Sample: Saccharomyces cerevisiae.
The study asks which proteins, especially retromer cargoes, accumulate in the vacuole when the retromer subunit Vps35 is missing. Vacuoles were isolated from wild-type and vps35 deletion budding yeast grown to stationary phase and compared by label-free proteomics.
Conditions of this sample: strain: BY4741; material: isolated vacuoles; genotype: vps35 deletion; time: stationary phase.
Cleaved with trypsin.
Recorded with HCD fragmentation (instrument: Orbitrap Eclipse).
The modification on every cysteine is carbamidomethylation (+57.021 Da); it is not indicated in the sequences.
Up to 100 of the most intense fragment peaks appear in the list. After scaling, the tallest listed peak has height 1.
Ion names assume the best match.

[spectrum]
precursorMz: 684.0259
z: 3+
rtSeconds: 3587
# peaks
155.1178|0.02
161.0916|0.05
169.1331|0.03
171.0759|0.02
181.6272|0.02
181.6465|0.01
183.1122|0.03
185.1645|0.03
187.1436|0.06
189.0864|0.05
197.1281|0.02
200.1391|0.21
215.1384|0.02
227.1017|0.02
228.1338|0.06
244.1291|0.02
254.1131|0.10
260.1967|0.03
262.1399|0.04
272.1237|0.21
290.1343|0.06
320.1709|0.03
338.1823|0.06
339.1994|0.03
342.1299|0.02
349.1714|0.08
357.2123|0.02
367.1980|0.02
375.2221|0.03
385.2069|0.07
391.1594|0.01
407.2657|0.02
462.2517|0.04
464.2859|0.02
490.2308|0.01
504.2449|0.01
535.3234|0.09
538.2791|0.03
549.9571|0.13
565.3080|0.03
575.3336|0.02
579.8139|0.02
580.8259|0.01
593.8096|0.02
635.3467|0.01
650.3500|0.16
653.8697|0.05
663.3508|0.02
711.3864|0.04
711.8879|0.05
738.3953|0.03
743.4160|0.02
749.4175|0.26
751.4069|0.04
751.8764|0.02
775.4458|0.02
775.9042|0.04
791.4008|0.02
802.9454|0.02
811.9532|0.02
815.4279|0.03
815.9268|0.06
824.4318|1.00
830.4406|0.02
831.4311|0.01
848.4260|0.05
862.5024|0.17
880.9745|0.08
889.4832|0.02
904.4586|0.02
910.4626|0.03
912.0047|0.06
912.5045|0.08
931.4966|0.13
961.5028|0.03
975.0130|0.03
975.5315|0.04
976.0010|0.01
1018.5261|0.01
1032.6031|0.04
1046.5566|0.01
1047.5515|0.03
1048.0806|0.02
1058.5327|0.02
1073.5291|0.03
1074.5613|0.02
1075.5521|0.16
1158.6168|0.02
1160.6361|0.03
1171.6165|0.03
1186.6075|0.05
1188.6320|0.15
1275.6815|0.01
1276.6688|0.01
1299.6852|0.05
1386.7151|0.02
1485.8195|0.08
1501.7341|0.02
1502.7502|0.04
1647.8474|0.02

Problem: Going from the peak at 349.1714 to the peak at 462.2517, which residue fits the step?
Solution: Here the gap is 113.0803, a match for leucine or isoleucine (L/I) with its residue mass of 113.0841.

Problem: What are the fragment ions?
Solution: 262.1399: y2, 349.1714: y3, 462.2517: y4, 575.3336: y5, 738.3953: y6, 653.8697: y11^2, 711.3864: y12^2, 775.9042: y13^2, 1647.8474: y14, 824.4318: y14^2, 880.9745: y15^2, 931.4966: y16^2, 975.0130: y17^2, 189.0864: b2, 290.1343: b3, 244.1291: y2-H2O, 815.4279: y14-H2O^2, 171.0759: b2-H2O, 272.1237: b3-H2O, 385.2069: b4-H2O, 161.0916: a2, 342.1299: PED internal, 711.8879: y12^2 M+1, 815.9268: y14-H2O^2 M+1

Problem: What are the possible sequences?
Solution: TSTIPEDLGRIEYLLSDK
Assignment confidence: very strong, 99%

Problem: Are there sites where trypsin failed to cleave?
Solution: 1 skipped, after R10.